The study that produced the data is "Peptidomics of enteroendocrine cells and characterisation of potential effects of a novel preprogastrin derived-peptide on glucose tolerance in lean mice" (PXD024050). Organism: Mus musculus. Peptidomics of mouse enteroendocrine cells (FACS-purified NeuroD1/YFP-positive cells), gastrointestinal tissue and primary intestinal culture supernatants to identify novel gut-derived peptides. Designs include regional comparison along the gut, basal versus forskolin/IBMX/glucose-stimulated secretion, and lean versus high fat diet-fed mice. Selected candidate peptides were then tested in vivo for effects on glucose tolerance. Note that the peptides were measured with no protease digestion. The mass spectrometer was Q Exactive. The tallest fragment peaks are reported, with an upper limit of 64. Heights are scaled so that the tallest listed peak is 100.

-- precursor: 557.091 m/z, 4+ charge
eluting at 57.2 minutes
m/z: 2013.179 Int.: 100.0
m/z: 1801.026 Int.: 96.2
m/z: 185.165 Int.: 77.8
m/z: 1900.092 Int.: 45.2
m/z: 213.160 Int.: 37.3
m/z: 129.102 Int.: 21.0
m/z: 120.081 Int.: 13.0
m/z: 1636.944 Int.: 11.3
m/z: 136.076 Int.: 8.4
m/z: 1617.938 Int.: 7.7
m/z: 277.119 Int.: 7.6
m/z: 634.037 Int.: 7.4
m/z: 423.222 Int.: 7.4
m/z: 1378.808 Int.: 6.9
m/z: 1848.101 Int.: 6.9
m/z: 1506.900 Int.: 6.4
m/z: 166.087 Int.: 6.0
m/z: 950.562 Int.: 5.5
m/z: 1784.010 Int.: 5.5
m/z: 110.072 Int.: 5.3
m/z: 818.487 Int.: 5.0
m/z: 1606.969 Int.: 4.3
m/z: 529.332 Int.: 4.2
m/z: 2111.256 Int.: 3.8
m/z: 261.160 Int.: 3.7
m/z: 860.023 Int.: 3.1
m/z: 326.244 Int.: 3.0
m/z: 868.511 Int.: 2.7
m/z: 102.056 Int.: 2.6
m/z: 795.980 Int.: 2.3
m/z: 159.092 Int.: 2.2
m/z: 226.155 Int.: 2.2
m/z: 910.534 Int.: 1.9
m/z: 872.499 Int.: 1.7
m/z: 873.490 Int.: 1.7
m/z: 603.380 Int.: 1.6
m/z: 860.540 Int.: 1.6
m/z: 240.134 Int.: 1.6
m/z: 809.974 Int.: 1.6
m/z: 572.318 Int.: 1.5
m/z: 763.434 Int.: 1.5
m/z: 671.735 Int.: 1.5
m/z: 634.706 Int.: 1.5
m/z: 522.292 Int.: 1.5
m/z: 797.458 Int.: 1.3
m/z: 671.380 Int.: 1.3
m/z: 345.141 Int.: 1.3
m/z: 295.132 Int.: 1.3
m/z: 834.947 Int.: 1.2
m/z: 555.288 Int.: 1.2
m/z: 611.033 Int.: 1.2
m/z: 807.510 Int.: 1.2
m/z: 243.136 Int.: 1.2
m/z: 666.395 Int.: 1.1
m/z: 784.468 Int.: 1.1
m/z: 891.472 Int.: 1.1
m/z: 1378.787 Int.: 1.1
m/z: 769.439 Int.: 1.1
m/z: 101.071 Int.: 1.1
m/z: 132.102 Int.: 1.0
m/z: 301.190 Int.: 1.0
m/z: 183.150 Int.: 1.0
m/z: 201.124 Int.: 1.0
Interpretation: IVLVGGSTRIPKIQQLVKEF (99%)
Mods: none
Intensity explained: 76%
Cleavages seen: 10 of 19
Species: Mus musculus
Order not shown by the fragments: I1-V2, G6-Q14
Peak annotations:
Q immonium: 101.071
E immonium: 102.056
F immonium: 120.081
y1: 166.087
a2: 185.165
b2: 213.160
internal PK: 226.155
y2-H2O: 277.119
y2: 295.132
b3: 326.244
y3: 423.222
y4: 522.292
y17^3: 634.037
y18^3: 671.735
y6: 763.434
b15^2: 795.980
y15^2: 872.499
y7-H2O: 873.490
y17^2: 950.562
y16-NH3: 1784.010
y16: 1801.026
y17: 1900.092
y18: 2013.179